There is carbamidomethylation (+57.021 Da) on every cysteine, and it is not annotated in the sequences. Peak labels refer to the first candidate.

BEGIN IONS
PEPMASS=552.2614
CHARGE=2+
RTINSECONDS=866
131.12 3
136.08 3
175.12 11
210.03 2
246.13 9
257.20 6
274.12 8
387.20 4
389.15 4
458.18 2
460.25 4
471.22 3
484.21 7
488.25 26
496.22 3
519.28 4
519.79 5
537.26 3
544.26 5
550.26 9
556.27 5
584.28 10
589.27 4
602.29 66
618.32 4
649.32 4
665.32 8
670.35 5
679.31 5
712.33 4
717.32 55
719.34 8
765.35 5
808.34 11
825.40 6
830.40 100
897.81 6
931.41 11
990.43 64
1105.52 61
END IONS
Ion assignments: 175.12 [y1], 488.25 [y4], 602.29 [y5], 717.32 [y6], 830.40 [y7], 990.43 [y8], 274.12 [b2], 471.22 [y4-NH3], 584.28 [y5-H2O], 246.13 [a2], 389.15 [internal CLD]
Top hit: ICLDNPSER
Confidence in the match: 0.99
Other contenders: n/a
Error: +0.5 ppm | Bond coverage: 6 of 8 | Protein: Uncharacterized protein (CHLRE_24g755497v5, A0A2K3CN34) | Neutral mass: 1102.508 Da

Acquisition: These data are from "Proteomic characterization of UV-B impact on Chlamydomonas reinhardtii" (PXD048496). Organism: Chlamydomonas reinhardtii. Sample details: material: cells, membrane-enriched pellet; treatment: control (UV-B blocked); time: 16 h; medium: High Salt Medium. Enzyme used for proteolysis: trypsin. Note that the instrument was Q Exactive HF.